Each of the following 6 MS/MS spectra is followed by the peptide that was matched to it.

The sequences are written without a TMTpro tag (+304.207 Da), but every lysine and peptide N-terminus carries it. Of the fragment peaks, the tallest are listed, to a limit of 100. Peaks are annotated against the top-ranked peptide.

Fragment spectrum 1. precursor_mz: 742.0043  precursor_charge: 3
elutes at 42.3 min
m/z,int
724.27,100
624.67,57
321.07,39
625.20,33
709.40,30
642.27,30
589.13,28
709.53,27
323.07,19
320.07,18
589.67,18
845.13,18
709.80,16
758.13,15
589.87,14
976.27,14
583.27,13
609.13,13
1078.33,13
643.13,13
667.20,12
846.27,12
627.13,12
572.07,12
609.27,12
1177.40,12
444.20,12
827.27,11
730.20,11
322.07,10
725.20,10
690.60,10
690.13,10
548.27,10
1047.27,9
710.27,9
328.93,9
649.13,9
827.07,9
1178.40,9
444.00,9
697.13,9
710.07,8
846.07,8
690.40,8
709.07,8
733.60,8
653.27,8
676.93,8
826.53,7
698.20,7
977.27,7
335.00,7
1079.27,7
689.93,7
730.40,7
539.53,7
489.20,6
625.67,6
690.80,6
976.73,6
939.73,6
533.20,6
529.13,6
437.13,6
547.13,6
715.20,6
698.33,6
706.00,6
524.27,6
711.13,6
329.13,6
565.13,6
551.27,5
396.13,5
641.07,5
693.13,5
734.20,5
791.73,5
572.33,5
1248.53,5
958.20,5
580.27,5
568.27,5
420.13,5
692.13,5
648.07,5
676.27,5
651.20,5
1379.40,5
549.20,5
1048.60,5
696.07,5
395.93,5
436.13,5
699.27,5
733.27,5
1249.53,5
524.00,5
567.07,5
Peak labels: 328.93 (y3), 444.20 (y4), 572.07 (y5), 643.13 (y6), 758.13 (y7), 845.13 (y8), 976.27 (y9), 1047.27 (y10), 524.27 (y10 2+), 547.13 (b2), 676.27 (b3), 1078.33 (b7), 1177.40 (b8), 589.13 (b8 2+), 1248.53 (b9), 624.67 (b9 2+), 1379.40 (b10), 690.13 (b10 2+), 976.73 (b16 2+), 958.20 (y9-H2O), 529.13 (b2-H2O), 827.27 (y8-H2O or b13 2+), 846.07 (y8 13C), 1079.27 (b7 13C), 1178.40 (b8 13C), 1249.53 (b9 13C)
Sequence: LEEDDGDVAMSDAQDGPR (0.99)
Chemical formula: C83[13C]7H143N23[15N]2O38S
Intensity explained: 28%
Backbone bonds with an ion: 12 of 17
Species: Homo sapiens
Residues the ladder does not order: L1-E2, D4-D7, P17-R18

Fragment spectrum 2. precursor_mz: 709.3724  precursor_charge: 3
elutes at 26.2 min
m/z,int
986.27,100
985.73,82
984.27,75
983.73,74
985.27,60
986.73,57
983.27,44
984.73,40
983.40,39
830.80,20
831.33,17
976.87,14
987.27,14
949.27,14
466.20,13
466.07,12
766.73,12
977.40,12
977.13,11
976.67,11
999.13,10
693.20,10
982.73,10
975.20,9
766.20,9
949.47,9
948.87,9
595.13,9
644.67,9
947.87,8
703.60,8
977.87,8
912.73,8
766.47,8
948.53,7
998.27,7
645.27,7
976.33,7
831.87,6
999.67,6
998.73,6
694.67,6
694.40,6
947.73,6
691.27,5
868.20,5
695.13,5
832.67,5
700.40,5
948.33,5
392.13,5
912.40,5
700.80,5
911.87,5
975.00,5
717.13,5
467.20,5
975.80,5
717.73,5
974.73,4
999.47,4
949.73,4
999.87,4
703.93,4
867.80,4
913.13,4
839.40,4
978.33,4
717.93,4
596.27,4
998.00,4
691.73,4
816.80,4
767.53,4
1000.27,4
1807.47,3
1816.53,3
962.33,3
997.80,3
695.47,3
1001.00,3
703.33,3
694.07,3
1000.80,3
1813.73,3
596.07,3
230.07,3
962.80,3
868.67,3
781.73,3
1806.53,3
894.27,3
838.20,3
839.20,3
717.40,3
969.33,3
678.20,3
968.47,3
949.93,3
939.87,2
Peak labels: 466.20 (y3), 595.13 (y4), 717.40 (y8 2+), 781.73 (y9 2+), 867.80 (y11 2+), 392.13 (b1), 693.20 (b4), 644.67 (b6 2+), 766.73 (b8 2+), 830.80 (b9 2+), 912.40 (b10 2+), 976.87 (b11 2+), 703.60 (parent-H2O 3+), 467.20 (y3 13C), 596.07 (y4 13C), 694.07 (b4 13C)
Sequence: SATEYKNEEYQR (0.90)
Chemical formula: C80[13C]14H146N20[15N]4O31
Intensity explained: 11%
Backbone bonds with an ion: 8 of 11
Species: Homo sapiens
Residues the ladder does not order: A2-T3, Y5-K6, N7-E8

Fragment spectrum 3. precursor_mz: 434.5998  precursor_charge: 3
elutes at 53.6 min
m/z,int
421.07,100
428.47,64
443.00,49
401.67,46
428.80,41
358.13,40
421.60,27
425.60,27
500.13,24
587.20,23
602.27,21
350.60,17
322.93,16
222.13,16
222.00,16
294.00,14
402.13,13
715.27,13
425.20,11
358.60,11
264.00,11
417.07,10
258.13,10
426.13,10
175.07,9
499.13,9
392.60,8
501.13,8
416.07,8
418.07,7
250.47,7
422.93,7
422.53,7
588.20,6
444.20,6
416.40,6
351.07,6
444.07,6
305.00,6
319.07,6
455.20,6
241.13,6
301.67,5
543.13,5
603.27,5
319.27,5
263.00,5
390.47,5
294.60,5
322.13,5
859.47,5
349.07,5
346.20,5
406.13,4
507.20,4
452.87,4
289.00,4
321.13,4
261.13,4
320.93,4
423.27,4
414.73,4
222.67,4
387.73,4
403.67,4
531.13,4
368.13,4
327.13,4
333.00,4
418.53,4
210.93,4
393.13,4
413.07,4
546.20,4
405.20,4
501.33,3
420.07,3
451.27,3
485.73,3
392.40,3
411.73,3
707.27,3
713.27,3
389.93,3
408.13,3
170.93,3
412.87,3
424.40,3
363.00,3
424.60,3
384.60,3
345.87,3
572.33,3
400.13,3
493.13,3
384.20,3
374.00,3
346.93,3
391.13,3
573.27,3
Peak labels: 175.07 (y1), 289.00 (y3), 222.13 (y5 2+), 500.13 (y6), 587.20 (y7), 294.00 (y7 2+), 350.60 (y8 2+), 602.27 (b3), 715.27 (b4), 358.13 (b4 2+), 401.67 (b5 2+), 859.47 (b6), 392.60 (b5-H2O 2+), 421.07 (b6-H2O 2+), 443.00 (y5 or y10 2+), 428.47 (parent-H2O 3+), 501.13 (y6 13C), 588.20 (y7 13C), 603.27 (b3 13C)
Sequence: LLALSGPGGGR (0.99)
Chemical formula: C51[13C]7H101N15[15N]2O16
Intensity explained: 49%
Backbone bonds with an ion: 6 of 10
Species: Homo sapiens
Residues the ladder does not order: L1-A3, P7-G8

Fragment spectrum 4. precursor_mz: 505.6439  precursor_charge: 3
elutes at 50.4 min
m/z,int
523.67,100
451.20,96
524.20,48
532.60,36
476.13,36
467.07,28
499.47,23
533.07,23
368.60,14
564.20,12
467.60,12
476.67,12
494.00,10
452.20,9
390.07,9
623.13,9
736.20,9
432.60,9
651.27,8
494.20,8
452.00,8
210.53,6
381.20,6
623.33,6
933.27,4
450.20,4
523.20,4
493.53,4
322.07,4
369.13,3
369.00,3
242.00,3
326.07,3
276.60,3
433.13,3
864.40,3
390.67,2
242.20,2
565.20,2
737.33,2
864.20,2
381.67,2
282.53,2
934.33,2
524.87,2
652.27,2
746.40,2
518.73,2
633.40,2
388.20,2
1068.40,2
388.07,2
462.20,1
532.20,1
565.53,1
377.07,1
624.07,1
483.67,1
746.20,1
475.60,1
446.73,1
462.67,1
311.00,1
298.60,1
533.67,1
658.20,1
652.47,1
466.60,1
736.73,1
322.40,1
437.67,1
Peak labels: 451.20 (y1), 564.20 (y2), 651.27 (y3), 326.07 (y3 2+), 390.07 (y4 2+), 623.13 (b3), 736.20 (b4), 368.60 (b4 2+), 864.40 (b5), 432.60 (b5 2+), 476.67 (b6 2+), 532.60 (b7 2+), 381.20 (y4-H2O 2+), 467.07 (b6-H2O 2+), 523.67 (b7-H2O 2+), 499.47 (parent-H2O 3+), 452.00 (y1 13C), 565.20 (y2 13C), 652.27 (y3 13C)
Sequence: NGFIQSLK (0.99)
Chemical formula: C57[13C]14H117N13[15N]4O18
Intensity explained: 62%
Backbone bonds with an ion: 5 of 7
Species: Staphylococcus aureus
Residues the ladder does not order: N1-F3

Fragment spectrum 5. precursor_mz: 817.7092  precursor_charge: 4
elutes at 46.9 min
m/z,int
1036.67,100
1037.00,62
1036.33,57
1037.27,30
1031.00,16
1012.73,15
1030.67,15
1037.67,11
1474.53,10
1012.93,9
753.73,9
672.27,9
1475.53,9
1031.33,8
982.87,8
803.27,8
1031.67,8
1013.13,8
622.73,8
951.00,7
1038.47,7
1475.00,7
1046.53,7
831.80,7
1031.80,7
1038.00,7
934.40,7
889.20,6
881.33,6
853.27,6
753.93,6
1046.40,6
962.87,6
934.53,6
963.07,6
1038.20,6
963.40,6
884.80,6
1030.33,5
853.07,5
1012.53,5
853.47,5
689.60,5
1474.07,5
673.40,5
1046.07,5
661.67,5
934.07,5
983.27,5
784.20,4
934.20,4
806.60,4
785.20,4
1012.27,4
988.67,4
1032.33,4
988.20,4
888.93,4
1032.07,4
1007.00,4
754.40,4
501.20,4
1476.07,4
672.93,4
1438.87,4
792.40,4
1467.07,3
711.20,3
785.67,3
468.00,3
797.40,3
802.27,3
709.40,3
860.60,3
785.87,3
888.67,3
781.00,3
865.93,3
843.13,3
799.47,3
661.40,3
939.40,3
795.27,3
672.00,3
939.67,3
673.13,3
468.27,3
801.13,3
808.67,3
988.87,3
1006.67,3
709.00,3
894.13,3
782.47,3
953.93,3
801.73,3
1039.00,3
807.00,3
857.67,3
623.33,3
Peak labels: 1012.73 (y17 2+), 468.27 (b1), 672.27 (b7 2+), 753.73 (b8 2+)
Sequence: YGGETKVYVGNLGTGAGKGELER (0.90)
Chemical formula: C126[13C]21H238N32[15N]6O44
Intensity explained: 5%
Backbone bonds with an ion: 4 of 22
Species: Homo sapiens
Residues the ladder does not order: G2-K6, V9-R23

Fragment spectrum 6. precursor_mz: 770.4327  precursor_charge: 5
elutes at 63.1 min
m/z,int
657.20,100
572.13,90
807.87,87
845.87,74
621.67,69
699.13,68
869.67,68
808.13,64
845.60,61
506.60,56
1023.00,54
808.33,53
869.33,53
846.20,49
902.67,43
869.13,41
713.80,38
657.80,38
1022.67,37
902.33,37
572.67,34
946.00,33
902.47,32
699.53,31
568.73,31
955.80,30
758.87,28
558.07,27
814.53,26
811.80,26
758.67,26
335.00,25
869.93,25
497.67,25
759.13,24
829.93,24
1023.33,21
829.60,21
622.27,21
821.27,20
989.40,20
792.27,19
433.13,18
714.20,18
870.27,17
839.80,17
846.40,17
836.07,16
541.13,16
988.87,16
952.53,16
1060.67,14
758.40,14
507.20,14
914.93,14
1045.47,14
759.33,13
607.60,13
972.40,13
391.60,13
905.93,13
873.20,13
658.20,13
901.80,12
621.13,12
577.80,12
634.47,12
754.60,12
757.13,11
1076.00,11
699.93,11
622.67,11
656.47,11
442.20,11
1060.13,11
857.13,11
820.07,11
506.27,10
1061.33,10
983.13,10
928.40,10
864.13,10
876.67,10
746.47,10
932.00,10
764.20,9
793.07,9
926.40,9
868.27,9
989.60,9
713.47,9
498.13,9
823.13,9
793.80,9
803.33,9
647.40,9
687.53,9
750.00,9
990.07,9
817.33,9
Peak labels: 699.53 (y13 3+), 808.13 (y16 3+), 845.87 (y17 3+), 869.67 (y18 3+), 902.67 (y19 3+), 1023.00 (y22 3+)
Sequence: HNLITEMVALNPDFKPPADYKPPATR (0.99)
Chemical formula: C157[13C]21H282N38[15N]6O47S
Intensity explained: 14%
Backbone bonds with an ion: 6 of 25
Species: Homo sapiens
Residues the ladder does not order: H1-I4, T5-M7, N11-D13, F14-R26

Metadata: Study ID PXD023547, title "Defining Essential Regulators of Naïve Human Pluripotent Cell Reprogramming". Sample organism: Homo sapiens. Sample conditions: material: pluripotent stem cell chromatin; extract: anti-PCGF3+5 chromatin immunoprecipitation (RIME). Proteolysis: trypsin. The instrument in this experiment was Orbitrap Fusion Lumos; ions were fragmented by CID. Expect fragment mass errors of up to 0.5 m/z.